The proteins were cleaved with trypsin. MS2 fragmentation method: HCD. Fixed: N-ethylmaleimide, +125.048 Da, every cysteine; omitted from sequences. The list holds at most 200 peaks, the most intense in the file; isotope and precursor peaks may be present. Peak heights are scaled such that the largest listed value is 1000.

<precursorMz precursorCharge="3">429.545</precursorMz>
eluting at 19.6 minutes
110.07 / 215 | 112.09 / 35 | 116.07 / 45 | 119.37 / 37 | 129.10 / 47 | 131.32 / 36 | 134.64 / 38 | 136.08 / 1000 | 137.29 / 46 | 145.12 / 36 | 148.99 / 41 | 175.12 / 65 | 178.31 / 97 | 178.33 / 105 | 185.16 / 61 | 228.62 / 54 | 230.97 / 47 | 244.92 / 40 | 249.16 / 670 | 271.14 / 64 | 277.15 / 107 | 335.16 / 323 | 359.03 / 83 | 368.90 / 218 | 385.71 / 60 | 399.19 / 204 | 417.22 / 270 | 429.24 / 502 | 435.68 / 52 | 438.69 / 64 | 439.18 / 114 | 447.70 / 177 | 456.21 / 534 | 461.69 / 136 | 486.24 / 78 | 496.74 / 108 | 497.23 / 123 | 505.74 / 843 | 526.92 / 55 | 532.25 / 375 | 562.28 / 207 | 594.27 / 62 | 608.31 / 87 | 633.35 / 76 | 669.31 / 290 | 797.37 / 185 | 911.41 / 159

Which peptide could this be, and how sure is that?
YIVNGAHDQNR [99%]

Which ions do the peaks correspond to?
175.12	y(1)
417.22	y(3)
532.25	y(4)
669.31	y(5)
335.16	y(5)^2
797.37	y(7)
399.19	y(7)^2
911.41	y(8)
456.21	y(8)^2
505.74	y(9)^2
562.28	y(10)^2
277.15	b(2)
447.70	y(8)-NH3^2
496.74	y(9)-H2O^2
497.23	y(9)-NH3^2
249.16	a(2)
271.14	internal VNG
110.07	Imm-H
112.09	Imm-R-NH3
136.08	Imm-Y